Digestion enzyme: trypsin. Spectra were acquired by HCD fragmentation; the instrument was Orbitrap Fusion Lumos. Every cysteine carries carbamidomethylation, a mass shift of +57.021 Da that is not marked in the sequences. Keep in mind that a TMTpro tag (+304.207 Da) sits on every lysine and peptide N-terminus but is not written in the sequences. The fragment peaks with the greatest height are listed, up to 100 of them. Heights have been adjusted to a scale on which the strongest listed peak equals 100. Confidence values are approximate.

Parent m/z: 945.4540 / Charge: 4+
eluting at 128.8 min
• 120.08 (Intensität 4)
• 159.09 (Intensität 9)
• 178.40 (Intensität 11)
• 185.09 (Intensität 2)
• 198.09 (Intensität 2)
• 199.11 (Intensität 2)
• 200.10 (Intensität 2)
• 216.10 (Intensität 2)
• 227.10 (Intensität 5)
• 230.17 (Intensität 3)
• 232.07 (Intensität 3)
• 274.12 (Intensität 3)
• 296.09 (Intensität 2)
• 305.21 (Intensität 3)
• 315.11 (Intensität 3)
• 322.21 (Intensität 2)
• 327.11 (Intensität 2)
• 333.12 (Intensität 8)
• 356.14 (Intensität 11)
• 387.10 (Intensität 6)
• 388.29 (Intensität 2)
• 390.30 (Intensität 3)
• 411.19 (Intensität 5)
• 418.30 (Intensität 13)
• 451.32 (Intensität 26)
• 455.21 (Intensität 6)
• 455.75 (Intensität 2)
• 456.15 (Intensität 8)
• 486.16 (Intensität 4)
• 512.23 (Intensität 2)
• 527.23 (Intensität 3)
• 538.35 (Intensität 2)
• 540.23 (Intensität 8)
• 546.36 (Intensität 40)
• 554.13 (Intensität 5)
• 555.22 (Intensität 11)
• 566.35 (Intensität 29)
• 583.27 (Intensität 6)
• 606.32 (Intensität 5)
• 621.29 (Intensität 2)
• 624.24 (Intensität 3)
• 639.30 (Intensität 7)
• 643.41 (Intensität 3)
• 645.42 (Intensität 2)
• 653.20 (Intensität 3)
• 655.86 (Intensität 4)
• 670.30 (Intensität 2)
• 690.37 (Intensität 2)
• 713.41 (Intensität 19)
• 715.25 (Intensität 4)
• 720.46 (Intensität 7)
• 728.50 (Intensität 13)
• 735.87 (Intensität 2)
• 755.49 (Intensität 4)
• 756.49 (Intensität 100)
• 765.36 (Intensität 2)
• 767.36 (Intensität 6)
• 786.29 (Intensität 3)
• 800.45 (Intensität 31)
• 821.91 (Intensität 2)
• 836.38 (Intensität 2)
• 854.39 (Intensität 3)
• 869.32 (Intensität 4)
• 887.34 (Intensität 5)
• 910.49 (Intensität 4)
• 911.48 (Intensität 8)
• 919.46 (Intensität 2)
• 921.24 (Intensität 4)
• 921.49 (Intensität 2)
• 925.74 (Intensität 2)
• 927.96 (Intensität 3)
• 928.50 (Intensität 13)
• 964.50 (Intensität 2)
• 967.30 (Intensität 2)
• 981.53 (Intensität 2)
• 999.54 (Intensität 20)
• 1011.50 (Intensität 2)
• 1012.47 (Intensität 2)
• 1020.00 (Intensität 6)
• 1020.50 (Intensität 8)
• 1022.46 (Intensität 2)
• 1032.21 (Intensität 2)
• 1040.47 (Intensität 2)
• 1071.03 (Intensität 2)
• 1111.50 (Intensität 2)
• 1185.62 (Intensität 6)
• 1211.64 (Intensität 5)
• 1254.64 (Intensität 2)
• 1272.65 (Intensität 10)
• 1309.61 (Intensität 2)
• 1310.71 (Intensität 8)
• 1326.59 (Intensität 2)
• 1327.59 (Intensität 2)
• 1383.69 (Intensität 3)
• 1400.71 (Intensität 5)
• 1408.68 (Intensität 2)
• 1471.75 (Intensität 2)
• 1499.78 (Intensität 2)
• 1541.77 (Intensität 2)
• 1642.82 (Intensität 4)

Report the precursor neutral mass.
With 1.00728 as the proton mass, (m/z − 1.00728) × 4 = 3777.787 Da.

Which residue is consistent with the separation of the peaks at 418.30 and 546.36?
The observed gap, 128.06, agrees with the residue mass of glutamine (Q), 128.06.

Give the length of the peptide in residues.
Its length is 27 residues.

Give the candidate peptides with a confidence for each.
1. LQPLPS[Phospho]CEVCATPSPEEVQSWAQSFDK | high

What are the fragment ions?
120.08 = F immonium | 159.09 = W immonium | 185.09 = internal PS | 198.09 = internal QS-H2O | 199.11 = internal TP | 200.10 = internal AQ | 216.10 = internal QS | 227.10 = internal PE | 232.07 = internal CA | 274.12 = internal SW | 305.21 = cleaved tag | 315.11 = internal CAT-H2O | 333.12 = internal CAT | 356.14 = internal PEE | 390.30 = a1 | 411.19 = internal PSPE | 418.30 = b1 | 451.32 = y1 | 455.21 = internal PEEV | 455.75 = y5-H2O 2+ | 540.23 = internal PSPEE | 546.36 = b2 | 554.13 = internal PS[Phospho]CE | 566.35 = y2 | 583.27 = internal PEEVQ | 639.30 = internal PSPEEV | 643.41 = b3 | 653.20 = internal PS[Phospho]CEV | 670.30 = internal PEEVQS | 713.41 = y3 | 728.50 = a4 | 756.49 = b4 | 800.45 = y4 | 910.49 = y5-H2O | 911.48 = y5-NH3 | 919.46 = y13-NH3 2+ | 927.96 = y13 2+ | 928.50 = y5 | 981.53 = y6-H2O | 999.54 = y6 | 1011.50 = y15-NH3 2+ | 1020.00 = y15 2+ | 1020.50 = y15 2+ iso1 | 1185.62 = y7 | 1211.64 = b8-H3PO4 | 1254.64 = y8-H2O | 1272.65 = y8 | 1309.61 = b8 | 1310.71 = b9-H3PO4 | 1383.69 = y9-NH3 | 1400.71 = y9 | 1408.68 = b9 | 1499.78 = y10 | 1541.77 = b11-H3PO4 | 1642.82 = b12-H3PO4

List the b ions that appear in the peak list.
b1, b2, b3, b4, b8 and b9.

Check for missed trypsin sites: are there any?
None were missed.